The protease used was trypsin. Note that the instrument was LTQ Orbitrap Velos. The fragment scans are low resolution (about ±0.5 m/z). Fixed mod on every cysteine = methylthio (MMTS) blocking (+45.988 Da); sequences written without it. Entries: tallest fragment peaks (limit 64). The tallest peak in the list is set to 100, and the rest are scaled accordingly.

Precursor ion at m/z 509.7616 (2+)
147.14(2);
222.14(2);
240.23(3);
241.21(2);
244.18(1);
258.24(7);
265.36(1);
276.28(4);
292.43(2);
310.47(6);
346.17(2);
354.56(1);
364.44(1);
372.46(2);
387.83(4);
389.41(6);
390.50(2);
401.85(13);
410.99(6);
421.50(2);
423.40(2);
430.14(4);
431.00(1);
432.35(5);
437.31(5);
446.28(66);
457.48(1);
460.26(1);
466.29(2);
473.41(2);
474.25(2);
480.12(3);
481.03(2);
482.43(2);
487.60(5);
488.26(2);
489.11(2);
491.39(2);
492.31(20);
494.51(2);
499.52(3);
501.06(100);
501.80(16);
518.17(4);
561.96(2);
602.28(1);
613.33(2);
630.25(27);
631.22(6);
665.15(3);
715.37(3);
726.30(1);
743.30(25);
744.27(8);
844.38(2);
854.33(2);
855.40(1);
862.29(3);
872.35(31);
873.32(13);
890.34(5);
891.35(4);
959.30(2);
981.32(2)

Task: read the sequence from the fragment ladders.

For the precursor at m/z 509.7616 in charge state 2+, the neutral mass is 1017.509 Da.

y ladder (C-terminus first), start = water + proton (19.018):
y1 147.14: +128.12 = K/Q
y2 276.28: +129.14 = E
y3 389.41: +113.13 = L/I
y4 518.17: +128.76 = E
y? 862.29: +344.12 = a gap, left open
Mass difference, last y ion to MH+: 156.23 = R

b ions, from the N-terminus, starting at a proton (1.007):
b? 630.25: +629.24 = a gap, left open
b? 743.30: +113.05 = L/I
b? 872.35: +129.05 = E
The gap from the last b ion to the whole peptide (MH+, less water) is 128.16, which corresponds to K/Q

The steps fix R[344.12 Da]ELE(K/Q), where a mass stands for residues that they leave open. Read L as L or I.

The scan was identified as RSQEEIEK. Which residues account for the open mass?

The gap of 344.12 is SQE, calculated 344.133.
Total: 1017.509 Da calculated, 1017.509 Da from the precursor.

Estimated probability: 99%
Peak labels: 147.14 -> y1; 276.28 -> y2; 389.41 -> y3; 518.17 -> y4; 862.29 -> y7; 630.25 -> b5; 743.30 -> b6; 872.35 -> b7; 258.24 -> y2-H2O; 715.37 -> a6; 390.50 -> y3 M+1; 631.22 -> b5 M+1; 744.27 -> b6 M+1; 873.32 -> b7 M+1